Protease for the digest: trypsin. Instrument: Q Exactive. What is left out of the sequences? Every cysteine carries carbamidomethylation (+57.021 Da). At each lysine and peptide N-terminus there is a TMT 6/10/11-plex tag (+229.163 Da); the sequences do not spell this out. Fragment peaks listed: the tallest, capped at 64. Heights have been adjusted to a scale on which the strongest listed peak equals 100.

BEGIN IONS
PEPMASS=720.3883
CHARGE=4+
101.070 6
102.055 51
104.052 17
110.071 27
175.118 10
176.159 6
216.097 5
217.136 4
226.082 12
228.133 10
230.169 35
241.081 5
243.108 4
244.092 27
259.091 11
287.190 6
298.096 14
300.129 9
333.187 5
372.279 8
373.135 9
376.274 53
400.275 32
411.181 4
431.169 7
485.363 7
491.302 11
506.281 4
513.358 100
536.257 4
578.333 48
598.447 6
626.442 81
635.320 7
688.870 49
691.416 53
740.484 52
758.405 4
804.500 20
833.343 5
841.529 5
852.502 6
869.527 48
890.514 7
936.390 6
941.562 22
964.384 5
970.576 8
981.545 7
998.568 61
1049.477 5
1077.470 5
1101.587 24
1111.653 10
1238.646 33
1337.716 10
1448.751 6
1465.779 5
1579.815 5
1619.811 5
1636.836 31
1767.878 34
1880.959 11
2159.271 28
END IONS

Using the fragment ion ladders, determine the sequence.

Precursor (4+) at m/z 720.3883: neutral mass 2877.524 Da.

Start at 19.018 (water plus a proton) and follow the y series from the C-terminus:
y1 376.274: +357.256 = K(+229.16)
y2 491.302: +115.028 = D
y3 578.333: +87.031 = S
y4 691.416: +113.083 = L/I
y5 804.500: +113.084 = L/I
y6 941.562: +137.062 = H
y7 1101.587: +160.025 = C(+57.02)
y8 1238.646: +137.059 = H
y9 1337.716: +99.070 = V
y10 1465.779: +128.063 = Q
y11 1579.815: +114.036 = N
y12 1636.836: +57.021 = G
y13 1767.878: +131.042 = M
y14 1880.959: +113.081 = L/I
Mass difference, last y ion to MH+: 997.57 = a gap that this step does not resolve

The b series goes from the N-terminus, and its starting value is a proton (1.007):
b1 287.190: +286.183 = G with the terminal +229.16
b2 400.275: +113.085 = L/I
b3 513.358: +113.083 = L/I
b4 626.442: +113.084 = L/I
b5 740.484: +114.042 = N
b6 869.527: +129.043 = E
b7 998.568: +129.041 = E
b8 1111.653: +113.085 = L/I

Spectrum assigned to GILINEEIMGNQVHCHIISDK (calc. 2877.525 Da). The steps do not tell L from I, so the letters chosen there are not shown by the ladders.

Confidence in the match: 99%
What each peak is:
m/z 101.070: imm. Q
m/z 102.055: imm. E
m/z 104.052: imm. M
m/z 110.071: imm. H
m/z 216.097: internal NE-CO
m/z 226.082: internal NE-H2O
m/z 228.133: internal IN
m/z 230.169: whole tag
m/z 241.081: internal EE-H2O
m/z 243.108: internal NQ
m/z 244.092: internal NE
m/z 259.091: internal EE
m/z 287.190: b1
m/z 298.096: internal HC
m/z 300.129: internal GNQ
m/z 372.279: a2
m/z 373.135: internal NEE
m/z 376.274: y1
m/z 400.275: b2
m/z 411.181: internal CHI
m/z 431.169: internal MGNQ
m/z 485.363: a3
m/z 491.302: y2
m/z 513.358: b3
m/z 578.333: y3
m/z 598.447: a4
m/z 626.442: b4
m/z 691.416: y4
m/z 740.484: b5
m/z 804.500: y5
m/z 841.529: a6
m/z 852.502: b6-NH3
m/z 869.527: b6
m/z 941.562: y6
m/z 970.576: a7
m/z 981.545: b7-NH3
m/z 998.568: b7
m/z 1101.587: y7
m/z 1111.653: b8
m/z 1238.646: y8
m/z 1337.716: y9
m/z 1448.751: y10-NH3
m/z 1465.779: y10
m/z 1579.815: y11
m/z 1619.811: y12-NH3
m/z 1636.836: y12
m/z 1767.878: y13
m/z 1880.959: y14